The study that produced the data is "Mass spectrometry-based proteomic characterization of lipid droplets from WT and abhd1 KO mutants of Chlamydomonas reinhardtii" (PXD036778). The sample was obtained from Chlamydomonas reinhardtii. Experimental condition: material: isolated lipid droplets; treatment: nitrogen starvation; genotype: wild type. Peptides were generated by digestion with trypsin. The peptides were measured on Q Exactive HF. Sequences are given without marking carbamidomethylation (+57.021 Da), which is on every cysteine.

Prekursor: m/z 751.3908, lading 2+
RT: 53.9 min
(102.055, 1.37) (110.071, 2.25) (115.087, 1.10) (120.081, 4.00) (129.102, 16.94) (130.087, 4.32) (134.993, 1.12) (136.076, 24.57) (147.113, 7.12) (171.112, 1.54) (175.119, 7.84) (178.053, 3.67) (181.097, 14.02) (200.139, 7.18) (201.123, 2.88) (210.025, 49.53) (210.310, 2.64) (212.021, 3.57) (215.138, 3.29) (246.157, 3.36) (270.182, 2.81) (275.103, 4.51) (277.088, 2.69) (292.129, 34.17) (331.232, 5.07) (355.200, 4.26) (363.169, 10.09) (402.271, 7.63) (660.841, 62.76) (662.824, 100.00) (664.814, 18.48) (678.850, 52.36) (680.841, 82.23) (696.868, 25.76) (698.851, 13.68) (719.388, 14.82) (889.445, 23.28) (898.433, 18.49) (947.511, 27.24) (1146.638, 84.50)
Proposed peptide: YQAKLDAM(ox)YAAIK, very strong
Calculated mass: 1500.7647 Da; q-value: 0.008; Protein: Long-chain-fatty-acid--CoA ligase (CHLRE_13g566650v5, A0A2K3CZB0); Position in protein: 665-677; Order taken from the database: Y1-Q2, K4-L5, D6-Y9, A11-I12
Labelled peaks: {"y1-H2O": 129.102, "y1-NH3": 130.087, "imm. Y": 136.076, "y1": 147.113, "b2-NH3": 275.103, "b2": 292.129, "y3": 331.232, "b3": 363.169, "y4": 402.271, "p-CH4SO++": 719.388, "y8": 898.433}